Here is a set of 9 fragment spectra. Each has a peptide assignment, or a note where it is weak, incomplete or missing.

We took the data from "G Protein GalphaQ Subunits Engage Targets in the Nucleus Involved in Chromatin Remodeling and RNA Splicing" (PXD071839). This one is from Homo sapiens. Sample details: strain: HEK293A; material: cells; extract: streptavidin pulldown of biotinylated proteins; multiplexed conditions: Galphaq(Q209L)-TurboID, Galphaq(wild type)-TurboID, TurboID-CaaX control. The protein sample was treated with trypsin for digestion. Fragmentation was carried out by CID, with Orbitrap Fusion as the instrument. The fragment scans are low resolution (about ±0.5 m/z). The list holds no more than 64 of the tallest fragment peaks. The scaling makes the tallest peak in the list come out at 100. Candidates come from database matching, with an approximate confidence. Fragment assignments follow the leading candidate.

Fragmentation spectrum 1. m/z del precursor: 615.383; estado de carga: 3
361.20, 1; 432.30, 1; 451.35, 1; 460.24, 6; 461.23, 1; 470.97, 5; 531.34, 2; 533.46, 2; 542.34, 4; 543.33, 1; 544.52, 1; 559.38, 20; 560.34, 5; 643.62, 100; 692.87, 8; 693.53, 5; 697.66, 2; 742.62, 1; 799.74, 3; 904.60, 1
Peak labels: 451.35 -> y(1), 470.97 -> y(3)++, 643.62 -> y(6)++, 692.87 -> y(7)++, 799.74 -> y(9)++, 361.20 -> b(3), 460.24 -> b(4), 559.38 -> b(5), 904.60 -> b(8), 542.34 -> b(5)-NH3, 531.34 -> a(5), 461.23 -> b(4) isotope, 543.33 -> b(5)-NH3 isotope, 560.34 -> b(5) isotope
Putative IDs:
1. FVNVVPTFGK(tmtpro)K(tmtpro) - very strong, 99%
Chemical formula: C76[13C]14H144N16[15N]4O20; Bonds covered: 6 of 10; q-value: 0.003

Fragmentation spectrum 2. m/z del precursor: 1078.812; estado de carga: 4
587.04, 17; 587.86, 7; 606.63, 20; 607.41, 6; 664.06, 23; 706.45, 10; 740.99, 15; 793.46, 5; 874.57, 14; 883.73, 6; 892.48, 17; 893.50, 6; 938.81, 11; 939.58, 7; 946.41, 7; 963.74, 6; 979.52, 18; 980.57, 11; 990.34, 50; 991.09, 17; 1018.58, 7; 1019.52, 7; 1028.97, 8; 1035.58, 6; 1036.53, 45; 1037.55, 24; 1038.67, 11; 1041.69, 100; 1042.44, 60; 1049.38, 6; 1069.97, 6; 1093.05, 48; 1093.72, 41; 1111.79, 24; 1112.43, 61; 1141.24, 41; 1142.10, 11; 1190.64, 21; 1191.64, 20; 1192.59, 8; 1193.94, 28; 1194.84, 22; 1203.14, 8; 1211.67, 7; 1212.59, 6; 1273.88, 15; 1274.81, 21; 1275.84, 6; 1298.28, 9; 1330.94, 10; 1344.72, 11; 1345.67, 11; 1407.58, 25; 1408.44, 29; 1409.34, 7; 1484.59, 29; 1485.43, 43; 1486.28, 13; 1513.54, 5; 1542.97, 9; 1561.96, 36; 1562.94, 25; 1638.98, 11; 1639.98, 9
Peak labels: 946.41 -> y(8), 1211.67 -> y(11), 664.06 -> y(12)++, 1330.94 -> y(24)++, 1407.58 -> y(26)++, 938.81 -> y(26)+++, 990.34 -> y(28)+++, 1513.54 -> y(29)++, 1561.96 -> y(30)++, 1041.69 -> y(30)+++, 1638.98 -> y(32)++, 1093.05 -> y(32)+++, 1141.24 -> y(34)+++, 1203.14 -> y(36)+++, 706.45 -> b(4), 793.46 -> b(5), 892.48 -> b(6), 979.52 -> b(7), 1036.53 -> b(8), 1190.64 -> b(10), 1344.72 -> b(12), 874.57 -> b(6)-H2O, 1018.58 -> b(8)-H2O, 1484.59 -> y(28)++ or b(28)-H2O++, 893.50 -> b(6) isotope, 980.57 -> b(7) isotope, 1037.55 -> b(8) isotope, 1191.64 -> b(10) isotope, 1212.59 -> y(11) isotope, 1345.67 -> b(12) isotope
Putative IDs:
1. (tmtpro)-SQSVSVSGPGPGPGPGLC(cam)PGPNVLLNQQN(deam)PPAPQPQHLAR - very weak, 35%
2. (tmtpro)-SQSVSVSGPGPGPGPGLC(cam)PGPN(deam)VLLNQQNPPAPQPQHLAR - very weak, 15%
3. (tmtpro)-SQSVSVSGPGPGPGPGLC(cam)PGPNVLLN(deam)QQNPPAPQPQHLAR - very weak, 10%
4. (tmtpro)-SQSVSVSGPGPGPGPGLC(cam)PGPNVLLNQQNPPAPQPQHLAR via the M+1 peak - very weak, 5%

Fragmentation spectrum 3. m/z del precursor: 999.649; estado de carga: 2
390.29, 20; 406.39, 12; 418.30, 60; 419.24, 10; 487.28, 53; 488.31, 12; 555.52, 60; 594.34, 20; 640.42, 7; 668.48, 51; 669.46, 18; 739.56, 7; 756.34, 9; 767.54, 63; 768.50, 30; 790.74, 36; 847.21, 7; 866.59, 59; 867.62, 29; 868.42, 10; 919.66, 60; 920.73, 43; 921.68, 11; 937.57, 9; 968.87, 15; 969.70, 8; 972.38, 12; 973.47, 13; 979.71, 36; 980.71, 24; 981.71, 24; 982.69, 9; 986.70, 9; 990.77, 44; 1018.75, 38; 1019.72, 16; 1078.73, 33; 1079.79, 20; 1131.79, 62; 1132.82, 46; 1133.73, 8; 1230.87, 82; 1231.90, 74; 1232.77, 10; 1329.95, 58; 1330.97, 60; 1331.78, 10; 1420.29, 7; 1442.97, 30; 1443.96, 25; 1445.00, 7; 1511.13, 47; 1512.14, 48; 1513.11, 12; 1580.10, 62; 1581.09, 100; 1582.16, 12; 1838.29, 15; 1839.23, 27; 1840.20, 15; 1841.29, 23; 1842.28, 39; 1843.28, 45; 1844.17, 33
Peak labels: 390.29 -> y(4), 487.28 -> y(5), 919.66 -> y(6), 1018.75 -> y(7), 1131.79 -> y(8), 1230.87 -> y(9), 1329.95 -> y(10), 1442.97 -> y(11), 1580.10 -> y(12), 790.74 -> y(12)++, 418.30 -> b(1), 555.52 -> b(2), 668.48 -> b(3), 767.54 -> b(4), 866.59 -> b(5), 979.71 -> b(6), 1078.73 -> b(7), 1511.13 -> b(8), 756.34 -> b(8)++, 640.42 -> a(3), 739.56 -> a(4), 419.24 -> b(1) isotope, 488.31 -> y(5) isotope, 669.46 -> b(3) isotope, 768.50 -> b(4) isotope, 867.62 -> b(5) isotope, 920.73 -> y(6) isotope, 980.71 -> b(6) isotope, 1019.72 -> y(7) isotope, 1079.79 -> b(7) isotope, 1132.82 -> y(8) isotope, 1231.90 -> y(9) isotope, 1330.97 -> y(10) isotope, 1443.96 -> y(11) isotope, 1512.14 -> b(8) isotope
Putative IDs:
1. (tmtpro)-IHLVVLVK(tmtpro)PSGAR via the M+1 peak - very strong, 99%
Chemical formula: C80[13C]14H163N21[15N]4O21; Bonds covered: 9 of 12; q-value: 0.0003

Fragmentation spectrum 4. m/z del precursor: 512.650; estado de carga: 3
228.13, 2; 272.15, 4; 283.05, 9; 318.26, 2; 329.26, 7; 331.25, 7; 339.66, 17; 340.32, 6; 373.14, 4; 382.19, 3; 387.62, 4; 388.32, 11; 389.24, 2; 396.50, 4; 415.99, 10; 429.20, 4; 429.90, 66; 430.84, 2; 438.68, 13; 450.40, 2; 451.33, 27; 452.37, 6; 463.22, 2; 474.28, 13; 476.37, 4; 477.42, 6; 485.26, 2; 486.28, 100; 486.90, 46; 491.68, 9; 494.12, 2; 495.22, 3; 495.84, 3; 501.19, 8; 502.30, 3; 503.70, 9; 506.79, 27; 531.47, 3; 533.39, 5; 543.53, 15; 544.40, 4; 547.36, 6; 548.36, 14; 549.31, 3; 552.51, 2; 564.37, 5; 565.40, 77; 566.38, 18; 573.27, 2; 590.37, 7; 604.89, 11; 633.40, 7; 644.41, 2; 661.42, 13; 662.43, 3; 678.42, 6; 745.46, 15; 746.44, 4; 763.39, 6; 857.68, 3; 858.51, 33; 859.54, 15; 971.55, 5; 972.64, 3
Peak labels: no ion series assigned
Putative IDs: unidentified

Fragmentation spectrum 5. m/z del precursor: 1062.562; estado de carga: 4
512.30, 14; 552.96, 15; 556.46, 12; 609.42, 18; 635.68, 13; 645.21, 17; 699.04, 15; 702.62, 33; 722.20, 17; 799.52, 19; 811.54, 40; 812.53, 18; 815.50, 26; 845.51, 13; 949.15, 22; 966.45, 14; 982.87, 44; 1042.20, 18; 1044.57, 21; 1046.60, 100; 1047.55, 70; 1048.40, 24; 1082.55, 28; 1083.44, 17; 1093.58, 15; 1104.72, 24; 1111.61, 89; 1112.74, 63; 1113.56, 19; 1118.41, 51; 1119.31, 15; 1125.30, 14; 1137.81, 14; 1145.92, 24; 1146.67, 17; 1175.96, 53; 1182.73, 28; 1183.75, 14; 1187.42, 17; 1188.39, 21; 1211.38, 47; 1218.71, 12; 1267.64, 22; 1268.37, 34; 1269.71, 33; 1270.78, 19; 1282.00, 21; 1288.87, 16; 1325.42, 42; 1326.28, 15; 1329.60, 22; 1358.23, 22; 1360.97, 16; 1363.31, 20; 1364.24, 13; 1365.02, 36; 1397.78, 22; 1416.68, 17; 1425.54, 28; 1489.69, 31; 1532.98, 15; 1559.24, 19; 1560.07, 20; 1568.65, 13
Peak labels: 512.30 -> y(4), 1111.61 -> y(9), 556.46 -> y(9)++, 1182.73 -> y(10), 1269.71 -> y(11), 1397.78 -> y(13), 799.52 -> y(15)++, 949.15 -> y(18)++, 1042.20 -> y(20)++, 1282.00 -> y(34)+++, 702.62 -> b(5), 815.50 -> b(6), 1104.72 -> b(8), 1288.87 -> b(10), 982.87 -> b(13)++, 1118.41 -> b(16)++, 1175.96 -> b(17)++, 1211.38 -> b(18)++, 1267.64 -> b(19)++, 1325.42 -> b(20)++, 1360.97 -> b(21)++, 1425.54 -> b(22)++, 1489.69 -> b(24)++, 1532.98 -> b(25)++, 1568.65 -> b(26)++, 609.42 -> y(17)+++ or b(9)++, 1358.23 -> y(23)++ or b(34)+++, 1112.74 -> y(9) isotope, 1183.75 -> y(10) isotope
Putative IDs:
1. (tmtpro)-VAAGVLC(cam)ELAQDK(tmtpro)EAADAIDAEGASAPLM(ox)ELLHSR via the M+1 peak - strong, 85%
2. (tmtpro)-VAAGVLC(cam)ELAQ(deam)DK(tmtpro)EAADAIDAEGASAPLM(ox)ELLHSR - very weak, 15%
Chemical formula: C169[13C]14H303N45[15N]4O61S2; Bonds covered: 18 of 34; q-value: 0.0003

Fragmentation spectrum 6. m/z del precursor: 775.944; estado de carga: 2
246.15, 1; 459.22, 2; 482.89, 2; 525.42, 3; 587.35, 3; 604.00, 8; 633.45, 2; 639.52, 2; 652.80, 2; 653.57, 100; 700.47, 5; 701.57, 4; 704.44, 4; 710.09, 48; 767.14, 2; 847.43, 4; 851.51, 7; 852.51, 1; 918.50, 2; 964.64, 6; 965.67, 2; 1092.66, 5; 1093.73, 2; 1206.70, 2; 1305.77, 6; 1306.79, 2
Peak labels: 246.15 -> y(2), 459.22 -> y(4), 587.35 -> y(5), 700.47 -> y(6), 847.43 -> y(7), 918.50 -> y(8), 633.45 -> b(3), 704.44 -> b(4), 851.51 -> b(5), 964.64 -> b(6), 1092.66 -> b(7), 1206.70 -> b(8), 1305.77 -> b(9), 767.14 -> precursor-H2O++, 852.51 -> b(5) isotope, 965.67 -> b(6) isotope, 1093.73 -> b(7) isotope, 1306.79 -> b(9) isotope
Putative IDs:
1. (tmtpro)-TNIAFLQNVLN - very strong, 99%
Chemical formula: C64[13C]7H116N16[15N]2O20; Bonds covered: 7 of 10; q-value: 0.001; Specificity: one end was not made by the enzyme

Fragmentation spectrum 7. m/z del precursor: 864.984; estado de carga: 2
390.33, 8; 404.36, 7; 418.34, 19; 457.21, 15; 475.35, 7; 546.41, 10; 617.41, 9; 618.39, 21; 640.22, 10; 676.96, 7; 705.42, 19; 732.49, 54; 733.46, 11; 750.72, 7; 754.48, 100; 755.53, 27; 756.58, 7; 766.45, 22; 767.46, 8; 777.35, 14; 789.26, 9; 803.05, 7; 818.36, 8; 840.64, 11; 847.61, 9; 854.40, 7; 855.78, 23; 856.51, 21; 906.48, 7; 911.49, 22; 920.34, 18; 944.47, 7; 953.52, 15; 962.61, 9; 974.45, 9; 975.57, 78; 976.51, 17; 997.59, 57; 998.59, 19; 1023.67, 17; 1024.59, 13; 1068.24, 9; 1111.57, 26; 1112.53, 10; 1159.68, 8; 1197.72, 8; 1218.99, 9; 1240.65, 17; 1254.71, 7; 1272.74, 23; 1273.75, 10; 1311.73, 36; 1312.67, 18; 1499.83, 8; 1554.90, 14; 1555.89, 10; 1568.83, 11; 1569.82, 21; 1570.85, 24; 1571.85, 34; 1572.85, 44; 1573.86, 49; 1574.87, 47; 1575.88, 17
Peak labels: 457.21 -> y(4), 754.48 -> y(7), 997.59 -> y(10), 475.35 -> b(2), 546.41 -> b(3), 617.41 -> b(4), 732.49 -> b(5), 975.57 -> b(8), 1159.68 -> b(10), 1272.74 -> b(11), 1554.90 -> b(14), 733.46 -> b(5) isotope, 755.53 -> y(7) isotope, 976.51 -> b(8) isotope, 998.59 -> y(10) isotope, 1273.75 -> b(11) isotope, 1555.89 -> b(14) isotope
Putative IDs:
1. (tmtpro)-GIAADGAN(deam)ALLPANR - strong, 90%
2. (tmtpro)-IGAADGAN(deam)ALLPANR - very weak, 10%
Chemical formula: C68[13C]7H126N20[15N]2O24; Bonds covered: 8 of 14; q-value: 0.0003

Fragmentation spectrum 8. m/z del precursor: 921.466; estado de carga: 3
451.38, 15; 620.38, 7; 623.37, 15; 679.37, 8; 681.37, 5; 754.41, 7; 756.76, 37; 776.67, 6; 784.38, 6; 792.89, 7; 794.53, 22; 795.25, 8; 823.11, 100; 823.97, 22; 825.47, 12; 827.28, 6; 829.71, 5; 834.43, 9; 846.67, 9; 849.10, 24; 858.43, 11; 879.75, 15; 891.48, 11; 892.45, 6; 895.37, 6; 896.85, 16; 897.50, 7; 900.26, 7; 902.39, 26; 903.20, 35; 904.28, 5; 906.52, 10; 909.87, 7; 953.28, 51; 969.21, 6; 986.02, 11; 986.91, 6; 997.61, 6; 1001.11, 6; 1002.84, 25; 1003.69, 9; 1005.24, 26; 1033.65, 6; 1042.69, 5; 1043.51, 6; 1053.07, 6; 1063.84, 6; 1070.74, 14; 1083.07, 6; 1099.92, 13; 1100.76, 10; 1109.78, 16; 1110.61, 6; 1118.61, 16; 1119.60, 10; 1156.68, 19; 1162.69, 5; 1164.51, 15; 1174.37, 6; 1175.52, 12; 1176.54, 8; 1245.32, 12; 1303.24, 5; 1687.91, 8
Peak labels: 451.38 -> y(1), 623.37 -> y(3), 754.41 -> y(4), 825.47 -> y(5), 794.53 -> y(12)++, 823.11 -> y(13)++, 879.75 -> y(14)++, 953.28 -> y(15)++, 1002.84 -> y(16)++, 1109.78 -> y(18)++, 1174.37 -> y(19)++, 1245.32 -> y(21)++, 858.43 -> b(8), 1118.61 -> b(10), 1175.52 -> b(11), 849.10 -> b(16)++, 1005.24 -> b(19)++, 1070.74 -> b(20)++, 1156.68 -> b(22)++, 1176.54 -> b(11) isotope
Putative IDs:
1. C(cam)LAAEDVVFIGPDTHAIQAMGDK(tmtpro) - very strong, 99%
Chemical formula: C114[13C]7H193N29[15N]2O38S2; Bonds covered: 13 of 22; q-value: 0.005

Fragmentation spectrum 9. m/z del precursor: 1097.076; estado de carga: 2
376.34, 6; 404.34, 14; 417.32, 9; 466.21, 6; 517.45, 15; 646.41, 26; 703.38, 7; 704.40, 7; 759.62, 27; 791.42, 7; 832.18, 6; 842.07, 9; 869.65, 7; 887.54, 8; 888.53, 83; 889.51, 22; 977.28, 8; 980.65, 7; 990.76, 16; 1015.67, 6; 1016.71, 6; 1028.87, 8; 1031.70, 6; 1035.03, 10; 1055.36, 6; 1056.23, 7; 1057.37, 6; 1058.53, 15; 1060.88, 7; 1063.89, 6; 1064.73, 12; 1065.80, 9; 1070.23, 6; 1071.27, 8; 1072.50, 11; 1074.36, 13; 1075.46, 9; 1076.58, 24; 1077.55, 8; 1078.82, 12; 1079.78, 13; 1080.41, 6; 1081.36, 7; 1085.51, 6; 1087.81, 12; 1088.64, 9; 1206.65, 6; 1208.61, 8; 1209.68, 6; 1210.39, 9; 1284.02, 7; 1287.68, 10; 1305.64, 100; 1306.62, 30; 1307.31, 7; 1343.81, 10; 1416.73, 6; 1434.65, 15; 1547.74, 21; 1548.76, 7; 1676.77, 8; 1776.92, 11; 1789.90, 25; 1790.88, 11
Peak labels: 417.32 -> y(3), 704.40 -> y(6), 1208.61 -> y(10), 1305.64 -> y(11), 1434.65 -> y(12), 1547.74 -> y(13), 1676.77 -> y(14), 1789.90 -> y(15), 404.34 -> b(1), 517.45 -> b(2), 646.41 -> b(3), 759.62 -> b(4), 888.53 -> b(5), 1776.92 -> b(13), 1076.58 -> y(9)-H2O, 1287.68 -> y(11)-H2O, 1416.73 -> y(12)-H2O, 1343.81 -> b(9)-NH3, 376.34 -> a(1), 889.51 -> b(5) isotope, 1209.68 -> y(10) isotope, 1306.62 -> y(11) isotope, 1548.76 -> y(13) isotope, 1790.88 -> y(15) isotope
Putative IDs:
1. (tmtpro)-VLELEPNNFEATN(deam)ELR - strong, 85%
2. (tmtpro)-VLELEPN(deam)NFEATNELR - very weak, 5%
Chemical formula: C90[13C]7H154N22[15N]2O33; Bonds covered: 8 of 15